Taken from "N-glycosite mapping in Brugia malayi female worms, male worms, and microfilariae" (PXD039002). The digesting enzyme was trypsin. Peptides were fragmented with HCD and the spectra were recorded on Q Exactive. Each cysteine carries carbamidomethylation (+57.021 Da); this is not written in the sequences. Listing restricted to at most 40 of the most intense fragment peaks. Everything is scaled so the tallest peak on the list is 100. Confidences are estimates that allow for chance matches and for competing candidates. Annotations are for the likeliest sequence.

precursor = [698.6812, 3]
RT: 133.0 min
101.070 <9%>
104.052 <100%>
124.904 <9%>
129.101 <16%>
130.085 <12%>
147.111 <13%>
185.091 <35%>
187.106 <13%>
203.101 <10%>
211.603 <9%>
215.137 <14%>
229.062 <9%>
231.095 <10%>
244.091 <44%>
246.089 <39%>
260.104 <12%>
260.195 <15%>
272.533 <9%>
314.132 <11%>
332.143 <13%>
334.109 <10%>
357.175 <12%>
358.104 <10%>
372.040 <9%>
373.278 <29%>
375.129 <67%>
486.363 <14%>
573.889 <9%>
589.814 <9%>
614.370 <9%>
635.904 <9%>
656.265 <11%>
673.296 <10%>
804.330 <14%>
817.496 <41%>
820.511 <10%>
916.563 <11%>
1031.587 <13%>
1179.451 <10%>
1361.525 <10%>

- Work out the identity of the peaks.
  - 147.111: y1 +K
- 260.195: y2 +L
- 373.278: y3 +L
- 486.363: y4 +L
- 817.496: y7 +TTE
- 916.563: y8 +V
- 1031.587: y9 +D
- 246.089: b2 +MN
- 375.129: b3 +E
- 673.296: b6 +LQG
- 804.330: b7 +M
- 129.101: y1-H2O
- 130.085: y1-NH3
- 229.062: b2-NH3
- 358.104: b3-NH3
- 656.265: b6-NH3
- 185.091: int. TT-H2O
- 203.101: int. TT
- 231.095: int. TE
- 244.091: int. NE
- 260.104: int. MQ
- 314.132: int. TTE-H2O
- 332.143: int. TTE
- 357.175: int. NEL
- 101.070: imm(Q)
- 104.052: imm(M)

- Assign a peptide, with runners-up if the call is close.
  MNELQGMMQDVTTELLLK
ID confidence: 0.99

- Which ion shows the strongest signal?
  m/z 104.052 is identified as imm(M), representing the immonium ion of methionine.

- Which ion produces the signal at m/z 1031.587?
  The peak at m/z 1031.587 is assigned to y9, which represents the last 9 residues (DVTTELLLK), charge 1+.